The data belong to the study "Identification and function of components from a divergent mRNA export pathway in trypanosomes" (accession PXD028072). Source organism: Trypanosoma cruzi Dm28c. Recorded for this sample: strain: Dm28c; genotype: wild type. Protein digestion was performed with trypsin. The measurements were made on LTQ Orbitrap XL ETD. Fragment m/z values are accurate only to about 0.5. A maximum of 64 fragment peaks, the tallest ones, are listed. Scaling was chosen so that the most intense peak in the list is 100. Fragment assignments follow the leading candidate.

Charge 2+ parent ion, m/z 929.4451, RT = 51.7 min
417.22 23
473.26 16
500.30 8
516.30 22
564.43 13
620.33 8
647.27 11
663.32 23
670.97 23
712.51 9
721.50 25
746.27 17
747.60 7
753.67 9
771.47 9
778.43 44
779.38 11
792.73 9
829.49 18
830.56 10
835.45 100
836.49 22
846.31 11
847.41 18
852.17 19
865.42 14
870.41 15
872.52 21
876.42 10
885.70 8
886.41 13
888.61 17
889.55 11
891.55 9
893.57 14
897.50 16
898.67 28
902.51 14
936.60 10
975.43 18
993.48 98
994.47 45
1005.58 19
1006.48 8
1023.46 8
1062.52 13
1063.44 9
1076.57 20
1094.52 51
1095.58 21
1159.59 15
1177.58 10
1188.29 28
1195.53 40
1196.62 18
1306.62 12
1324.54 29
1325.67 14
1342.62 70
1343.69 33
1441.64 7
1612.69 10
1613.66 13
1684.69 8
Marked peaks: 835.45 (y9) | 993.48 (y11) | 1342.62 (y14) | 1094.52 (y12) | 994.47 (y11 isotope) | 778.43 (y8) | 1195.53 (y13) | 1343.69 (y14 isotope) | 721.50 (y7 or y15 2+) | 417.22 (b4) | 663.32 (b6) | 836.49 (y9 isotope) | 516.30 (b5) | 1095.58 (y12 isotope) | 1076.57 (y12-H2O) | 1005.58 (b10-H2O) | 1196.62 (y13 isotope) | 847.41 (b8-H2O) | 473.26 (y5) | 865.42 (b8) | 1062.52 (b11-H2O) | 779.38 (y8 isotope) | 1177.58 (y13-H2O) | 936.60 (y10) | 1612.69 (b17) | 1063.44 (b11-H2O isotope) | 620.33 (y6) | 1023.46 (b10) | 1441.64 (y15)
Call: VDMAVFTTGTGGTM[Oxidation]AGVAR 99%
PTMs: oxidation on M14; Calculated monoisotopic mass: 1856.8761 Da; Precursor mass error: -0.2 ppm; Cleavages seen: 11 of 18; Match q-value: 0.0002; Measured neutral mass: 1856.876 Da; Order not fixed by the main ion series: V1-A4, G12-T13, A15-V17, A18-R19